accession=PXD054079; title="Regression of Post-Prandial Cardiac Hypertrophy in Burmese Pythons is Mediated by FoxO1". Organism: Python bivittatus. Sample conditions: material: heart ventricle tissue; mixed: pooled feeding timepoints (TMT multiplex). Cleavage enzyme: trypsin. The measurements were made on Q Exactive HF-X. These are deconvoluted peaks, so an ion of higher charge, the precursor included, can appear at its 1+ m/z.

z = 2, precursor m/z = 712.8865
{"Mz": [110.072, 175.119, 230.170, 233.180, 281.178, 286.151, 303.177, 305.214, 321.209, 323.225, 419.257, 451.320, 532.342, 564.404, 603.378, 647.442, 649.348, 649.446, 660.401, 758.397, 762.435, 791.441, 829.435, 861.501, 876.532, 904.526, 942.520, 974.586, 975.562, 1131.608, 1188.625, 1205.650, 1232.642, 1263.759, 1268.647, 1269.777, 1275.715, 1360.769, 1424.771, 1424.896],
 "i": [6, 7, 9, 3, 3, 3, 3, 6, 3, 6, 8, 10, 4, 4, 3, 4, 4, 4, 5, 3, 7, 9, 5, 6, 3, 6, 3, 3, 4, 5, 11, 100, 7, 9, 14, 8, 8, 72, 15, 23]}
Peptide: [TMTpro]-NLAGMIAM[Oxidation]QR (highly likely, 90%)
Elemental formula: C53[13C]7H106N16[15N]2O17S2
Monoisotopic mass: 1423.7600 Da
Mass error: -1.1 ppm
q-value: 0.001
Protein match: Spectrin beta chain, erythrocytic-like (LOC103067093, A0A9F2WA83)
Protein positions: 707-716
Neutral mass: 1423.758 Da
Fragment ions: {"y1+": 175.12, "y2-NH3+": 286.15, "y2+": 303.18, "tag ion": 305.21, "b1+": 419.26, "b2+": 532.34, "b3+": 603.38, "b4+": 660.40, "y7-CH4SO+": 758.40, "b5+": 791.44, "y8-CH4SO+": 829.44, "a6+": 876.53, "b6+": 904.53, "y9-CH4SO+": 942.52, "b7+": 975.56, "b9-H2O+": 1232.64, "prec+": 1424.77}